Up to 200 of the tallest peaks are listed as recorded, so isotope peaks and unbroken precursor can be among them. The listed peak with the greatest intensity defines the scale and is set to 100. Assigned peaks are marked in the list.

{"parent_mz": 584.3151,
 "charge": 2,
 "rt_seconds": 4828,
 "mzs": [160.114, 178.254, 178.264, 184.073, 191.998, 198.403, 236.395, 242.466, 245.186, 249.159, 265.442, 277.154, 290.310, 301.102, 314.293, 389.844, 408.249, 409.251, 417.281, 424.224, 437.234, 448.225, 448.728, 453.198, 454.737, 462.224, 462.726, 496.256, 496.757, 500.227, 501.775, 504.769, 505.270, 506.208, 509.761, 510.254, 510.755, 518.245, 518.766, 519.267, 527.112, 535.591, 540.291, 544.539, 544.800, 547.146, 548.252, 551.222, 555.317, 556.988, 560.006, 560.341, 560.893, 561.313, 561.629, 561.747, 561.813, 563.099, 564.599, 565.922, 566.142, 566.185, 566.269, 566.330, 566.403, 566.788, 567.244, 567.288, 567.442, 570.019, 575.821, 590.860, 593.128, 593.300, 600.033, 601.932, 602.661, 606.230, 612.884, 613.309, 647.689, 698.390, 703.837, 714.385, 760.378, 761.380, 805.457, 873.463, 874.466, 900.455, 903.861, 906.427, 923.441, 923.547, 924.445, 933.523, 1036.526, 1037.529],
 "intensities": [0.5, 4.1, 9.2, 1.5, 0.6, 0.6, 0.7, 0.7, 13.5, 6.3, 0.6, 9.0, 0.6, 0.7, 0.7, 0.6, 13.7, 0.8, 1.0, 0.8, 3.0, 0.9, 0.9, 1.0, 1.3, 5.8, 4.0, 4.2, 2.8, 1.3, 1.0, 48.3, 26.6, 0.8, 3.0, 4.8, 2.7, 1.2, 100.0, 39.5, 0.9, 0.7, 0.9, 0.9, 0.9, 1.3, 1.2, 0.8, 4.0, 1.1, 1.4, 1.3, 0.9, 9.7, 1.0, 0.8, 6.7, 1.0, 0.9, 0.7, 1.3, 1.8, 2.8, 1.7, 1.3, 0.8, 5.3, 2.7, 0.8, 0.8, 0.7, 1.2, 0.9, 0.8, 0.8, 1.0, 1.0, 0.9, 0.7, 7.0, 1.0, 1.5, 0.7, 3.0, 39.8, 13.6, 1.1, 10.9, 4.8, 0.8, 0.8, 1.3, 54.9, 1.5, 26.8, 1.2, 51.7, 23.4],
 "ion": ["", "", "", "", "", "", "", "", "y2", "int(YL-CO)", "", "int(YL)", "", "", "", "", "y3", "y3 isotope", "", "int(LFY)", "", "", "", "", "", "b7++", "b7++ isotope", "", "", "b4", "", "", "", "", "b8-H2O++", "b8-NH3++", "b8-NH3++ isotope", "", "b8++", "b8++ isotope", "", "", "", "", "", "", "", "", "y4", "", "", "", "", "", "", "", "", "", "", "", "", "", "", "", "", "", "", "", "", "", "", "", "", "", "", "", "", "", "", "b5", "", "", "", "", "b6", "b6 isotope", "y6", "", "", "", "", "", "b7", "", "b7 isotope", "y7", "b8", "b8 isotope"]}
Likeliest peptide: AYQHLFYLL, firm
Modified residues: none; Theoretical neutral mass: 1166.6124 Da; Intensity explained: 68%; Bonds covered: 7 of 8; Residues whose order the peaks leave open: A1-Y2

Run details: Species: Homo sapiens. Conditions of this sample: material: brain tumor tissue; clinical group: medulloblastoma; extract: HLA class I immunoprecipitation (W6/32). The spectra come from peptides that were not subjected to protease digestion. Precursors were fragmented using CID; instrument: Orbitrap Fusion Lumos.